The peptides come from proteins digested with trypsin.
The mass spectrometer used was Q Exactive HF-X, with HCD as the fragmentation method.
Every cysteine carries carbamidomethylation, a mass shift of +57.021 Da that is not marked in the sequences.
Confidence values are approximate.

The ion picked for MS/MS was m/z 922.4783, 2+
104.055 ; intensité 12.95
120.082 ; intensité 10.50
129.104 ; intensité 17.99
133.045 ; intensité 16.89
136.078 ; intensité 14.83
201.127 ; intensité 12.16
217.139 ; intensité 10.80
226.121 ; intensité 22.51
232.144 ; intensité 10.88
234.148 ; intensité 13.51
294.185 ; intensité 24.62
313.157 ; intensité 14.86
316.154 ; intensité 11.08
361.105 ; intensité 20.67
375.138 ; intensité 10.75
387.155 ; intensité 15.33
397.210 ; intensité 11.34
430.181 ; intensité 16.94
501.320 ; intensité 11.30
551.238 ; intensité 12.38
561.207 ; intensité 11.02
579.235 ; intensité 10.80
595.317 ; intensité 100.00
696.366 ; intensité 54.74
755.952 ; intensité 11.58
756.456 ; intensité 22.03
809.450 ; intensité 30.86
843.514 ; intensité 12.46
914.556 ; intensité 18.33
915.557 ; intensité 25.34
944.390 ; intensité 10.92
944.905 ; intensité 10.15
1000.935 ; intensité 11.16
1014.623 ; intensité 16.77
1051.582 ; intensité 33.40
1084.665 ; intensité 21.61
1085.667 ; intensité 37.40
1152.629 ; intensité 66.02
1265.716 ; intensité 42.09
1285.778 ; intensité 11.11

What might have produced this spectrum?
MSCSLLTEILTPTYSK, probability 99%

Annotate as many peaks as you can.
y2 234.148
y3 397.210
y5 595.317
y6 696.366
y7 809.450
y9 1051.582
y10 1152.629
y11 1265.716
b5 579.235
y1-H2O 129.104
b3-H2O 361.105
a5 551.238
internal SL 201.127
immonium M 104.055
immonium C(cam) 133.045
immonium Y 136.078
Looks chimeric with: MISPQSIAVATAAVGLVGR [z=2] - y2 232.144, y5 501.320, y9 843.514, y10 914.556, y12 1084.665